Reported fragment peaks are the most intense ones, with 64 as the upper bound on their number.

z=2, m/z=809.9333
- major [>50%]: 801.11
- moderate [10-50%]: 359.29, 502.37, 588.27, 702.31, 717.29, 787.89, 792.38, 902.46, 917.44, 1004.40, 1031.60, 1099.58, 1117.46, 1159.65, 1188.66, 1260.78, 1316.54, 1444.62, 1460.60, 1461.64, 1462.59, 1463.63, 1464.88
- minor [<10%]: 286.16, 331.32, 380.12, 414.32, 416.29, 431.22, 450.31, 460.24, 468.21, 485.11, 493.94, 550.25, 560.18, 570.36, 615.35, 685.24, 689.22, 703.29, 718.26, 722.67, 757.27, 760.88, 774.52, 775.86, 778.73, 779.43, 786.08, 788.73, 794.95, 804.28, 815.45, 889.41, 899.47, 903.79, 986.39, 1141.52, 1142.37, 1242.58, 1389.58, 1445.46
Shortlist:
1) [+229.1629]-ETQESLSLAQQR (confidence 99%)
PTMs: a TMT 6/10/11-plex tag on the N-terminus; Monoisotopic mass: 1617.8525 Da; Source protein: Liprin-alpha-2 (Ppfia2, Q8BSS9); Order not shown by the fragments: none
Assignments:
ion	m/z
y2-NH3	286.16
a1	331.32
b1	359.29
y3	431.22
b2	460.24
y4-NH3	485.11
y4	502.37
a3	560.18
b3-H2O	570.36
b3	588.27
y5	615.35
y6-NH3	685.24
a4	689.22
y6	702.31
y6 iso1	703.29
b4	717.29
b4 iso1	718.26
precursor-H2O 2+	801.11
b5	804.28
y7	815.45
a6	889.41
b6-H2O	899.47
y8	902.46
b6	917.44
b7-H2O	986.39
b7	1004.40
y9	1031.60
b8-H2O	1099.58
b8	1117.46
y10-H2O	1141.52
y10	1159.65
b9	1188.66
y11-H2O	1242.58
y11	1260.78
b10	1316.54
b11	1444.62
b11 iso1	1445.46

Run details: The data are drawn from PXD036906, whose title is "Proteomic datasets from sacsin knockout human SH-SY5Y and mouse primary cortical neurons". The sample was obtained from Mus musculus. Enzyme used for proteolysis: trypsin. Fragmentation by CID. MS2 resolution: low (0.5 m/z tolerance).